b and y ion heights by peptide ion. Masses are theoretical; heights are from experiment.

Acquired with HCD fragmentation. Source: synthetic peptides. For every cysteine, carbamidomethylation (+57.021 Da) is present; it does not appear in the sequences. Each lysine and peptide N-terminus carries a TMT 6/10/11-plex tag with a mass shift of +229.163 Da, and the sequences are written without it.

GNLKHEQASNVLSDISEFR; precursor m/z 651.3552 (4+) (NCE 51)
175.119 230 y1
287.192 50 b1
322.187 310 y2
336.883 150 b5 3+
379.898 170 b6 3+
401.235 220 b2
422.584 180 b7 3+
436.292 999 b4 2+
446.263 30 b8 3+
451.230 20 y3
475.273 10 b9 3+
504.821 350 b5 2+
514.319 90 b3
538.262 100 y4
569.343 220 b6 2+
633.372 100 b7 2+
651.346 170 y5
668.891 20 b8 2+
712.407 10 b9 2+
766.373 30 y6
769.428 30 b10 2+
853.405 70 y7
871.577 20 b4
966.489 30 y8

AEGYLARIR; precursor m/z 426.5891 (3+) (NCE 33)
175.119 676 y1
258.174 88 y4 2+
288.203 176 y2
301.207 147 b1
314.716 88 y5 2+
396.248 29 y6 2+
424.759 735 y7 2+
430.250 323 b2
444.304 29 y3
487.271 999 b3
489.280 206 y8 2+
495.782 558 b7 2+
515.341 118 y4
552.324 147 b8 2+
628.425 29 y5
650.335 646 b4
763.419 88 b5

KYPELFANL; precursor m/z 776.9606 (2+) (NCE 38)
132.102 20 y1
246.145 110 y2
317.182 20 y3
488.797 999 b4 2+
545.339 779 b5 2+
587.428 180 b1
618.873 619 b6 2+
654.392 280 b7 2+
711.413 140 b8 2+
750.491 100 b2
976.587 80 b4
1089.671 60 b5
1236.739 40 b6
1307.776 20 b7

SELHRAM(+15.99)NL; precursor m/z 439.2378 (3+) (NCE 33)
132.102 212 y1
246.145 37 y2
317.202 62 b1
348.698 50 b4 2+
379.192 62 y6 2+
426.748 300 b5 2+
435.734 50 y7 2+
446.245 861 b2
462.267 187 b6 2+
535.784 387 b7 2+
559.329 337 b3
592.806 999 b8 2+
620.318 87 y5
696.388 37 b4
757.377 75 y6

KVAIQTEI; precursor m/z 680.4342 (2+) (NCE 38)
132.102 40 y1
261.145 20 y2
362.192 30 y3
435.812 569 b4 2+
490.251 10 y4
499.842 999 b5 2+
550.366 350 b6 2+
587.428 120 b1
614.887 290 b7 2+
686.497 80 b2
757.534 170 b3
870.618 100 b4
998.676 70 b5
1099.724 10 b6

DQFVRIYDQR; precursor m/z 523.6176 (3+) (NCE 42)
175.119 260 y1
303.178 999 y2
345.197 130 b1
418.204 30 y3
438.250 180 b5 2+
473.256 240 b2
475.264 10 y7 2+
494.793 40 b6 2+
576.324 60 b7 2+
581.268 60 y4
612.828 50 y9 2+
620.324 200 b3
633.838 370 b8 2+
694.352 60 y5
697.867 20 b9 2+
719.393 40 b4

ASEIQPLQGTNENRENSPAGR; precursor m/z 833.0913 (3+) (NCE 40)
175.119 280 y1
232.140 60 y2
301.207 210 b1
303.178 30 y3
388.239 160 b2
400.230 220 y4
443.728 20 y8 2+
487.262 120 y5
500.750 110 y9 2+
517.282 999 b3
565.271 10 y10 2+
601.305 160 y6
622.292 10 y11 2+
630.366 539 b4
672.816 10 y12 2+
701.327 40 y13 2+
730.348 80 y7
758.425 599 b5
765.356 20 y14 2+
821.898 10 y15 2+
855.477 30 b6
870.425 140 y16 2+
934.454 30 y17 2+
968.561 40 b7
990.996 50 y18 2+
1000.492 20 y9
1006.006 10 b16 2+
1055.517 10 y19 2+
1096.620 10 b8
1099.033 40 y20 2+
1162.077 40 b20 2+

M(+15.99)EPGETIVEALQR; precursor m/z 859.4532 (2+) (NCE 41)
175.119 779 y1
303.178 140 y2
377.206 130 b1
416.262 110 y3
487.299 769 y4
506.248 130 b2
616.341 140 y5
660.322 20 b4
671.354 30 y12 2+
715.410 190 y6
789.365 80 b5
828.494 220 y7
890.413 150 b6
929.541 280 y8
1003.497 70 b7
1058.584 60 y9
1102.565 10 b8
1115.605 140 y10
1212.658 999 y11
1341.701 150 y12